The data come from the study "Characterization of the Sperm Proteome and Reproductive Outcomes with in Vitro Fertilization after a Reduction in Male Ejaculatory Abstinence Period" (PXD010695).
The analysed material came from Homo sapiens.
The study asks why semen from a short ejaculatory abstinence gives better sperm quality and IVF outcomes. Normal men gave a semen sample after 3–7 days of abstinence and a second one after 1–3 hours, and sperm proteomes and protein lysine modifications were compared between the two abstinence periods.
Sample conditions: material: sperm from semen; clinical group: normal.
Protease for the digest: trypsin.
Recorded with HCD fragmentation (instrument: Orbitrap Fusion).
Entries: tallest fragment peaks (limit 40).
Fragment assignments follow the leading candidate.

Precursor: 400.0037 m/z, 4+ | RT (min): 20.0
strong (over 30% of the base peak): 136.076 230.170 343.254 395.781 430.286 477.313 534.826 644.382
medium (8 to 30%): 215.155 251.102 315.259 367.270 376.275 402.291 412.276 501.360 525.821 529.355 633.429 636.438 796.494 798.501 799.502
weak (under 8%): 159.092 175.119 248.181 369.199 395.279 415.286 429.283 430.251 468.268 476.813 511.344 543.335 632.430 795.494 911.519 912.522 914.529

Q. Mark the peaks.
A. 376.275 (y1 +K[TMT6plex]), 367.270 (y2^2+ +K[TMT6plex]), 395.781 (y3^2+ +G), 477.313 (y4^2+ +Y), 534.826 (y5^2+ +D), 343.254 (b1 +[TMT6plex]-L), 430.286 (b2 +S), 529.355 (b3 +V), 644.382 (b4 +D), 525.821 (y5-H2O^2+), 412.276 (b2-H2O), 511.344 (b3-H2O), 315.259 (a1), 402.291 (a2), 501.360 (a3), 415.286 (int(GK[TMT6plex])), 136.076 (imm Y), 230.170 (cleaved tag)

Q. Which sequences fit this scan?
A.
1. [TMT6plex]-LSVDYGK[TMT6plex]K[TMT6plex] | 99%

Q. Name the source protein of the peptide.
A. Tubulin alpha-1A chain (TUBA1A, Q71U36), residues 157 to 164 (not unique: other genes encoding it, 4).

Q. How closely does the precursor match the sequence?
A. The deviation from the calculated m/z of 400.0037 is +0.1 ppm.

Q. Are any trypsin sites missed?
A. Yes, 1; the enzyme did not cut after K7.

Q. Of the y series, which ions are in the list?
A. y1, y2, y3, y4 and y5.